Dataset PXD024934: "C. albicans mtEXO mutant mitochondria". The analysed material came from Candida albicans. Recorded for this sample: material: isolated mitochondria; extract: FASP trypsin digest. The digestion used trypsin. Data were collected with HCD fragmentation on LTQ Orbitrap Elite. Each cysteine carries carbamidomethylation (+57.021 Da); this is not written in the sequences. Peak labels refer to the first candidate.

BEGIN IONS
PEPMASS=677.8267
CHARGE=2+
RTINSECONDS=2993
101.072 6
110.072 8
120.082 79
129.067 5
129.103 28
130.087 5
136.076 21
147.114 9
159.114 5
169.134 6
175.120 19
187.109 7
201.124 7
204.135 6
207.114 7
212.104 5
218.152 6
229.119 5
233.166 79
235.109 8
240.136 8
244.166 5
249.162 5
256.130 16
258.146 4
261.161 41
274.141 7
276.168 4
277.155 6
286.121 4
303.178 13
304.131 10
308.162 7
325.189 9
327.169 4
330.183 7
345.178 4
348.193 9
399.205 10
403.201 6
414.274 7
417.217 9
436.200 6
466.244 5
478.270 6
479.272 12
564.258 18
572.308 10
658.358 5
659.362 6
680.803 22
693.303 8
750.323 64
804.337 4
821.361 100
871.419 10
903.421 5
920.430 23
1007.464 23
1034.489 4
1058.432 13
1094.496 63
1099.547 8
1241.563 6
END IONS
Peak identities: 175.120 -> y1 +R, 276.168 -> y2 +T, 436.200 -> y3 +C, 564.258 -> y4 +Q, 693.303 -> y5 +E, 750.323 -> y6 +G, 821.361 -> y7 +A, 920.430 -> y8 +V, 1007.464 -> y9 +S, 1094.496 -> y10 +S, 1241.563 -> y11 +F, 261.161 -> b2 +LF, 348.193 -> b3 +S, 804.337 -> y7-17, 330.183 -> b3-18, 417.217 -> b4-18, 233.166 -> a2, 129.067 -> int(AG), 159.114 -> int(SV-28), 187.109 -> int(SV), 207.114 -> int(FS-28), 235.109 -> int(FS), 240.136 -> int(SVA-18), 256.130 -> int(SSV-18), 258.146 -> int(SVA), 274.141 -> int(SSV), 345.178 -> int(SSVA), 101.072 -> imm(Q), 120.082 -> imm(F)
Likeliest peptide: LFSSVAGEQCTR [confident]
Formula: C56H91N17O20S; Monoisotopic mass: 1353.6347 Da; Precursor error: +3.1 ppm; Intensity explained: 68%; Bond coverage: 11 of 11; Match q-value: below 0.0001; From protein: Mitochondrial ATPase complex subunit ATP10 (CAALFM_CR08130WA, Q5A390); Taxon: Candida albicans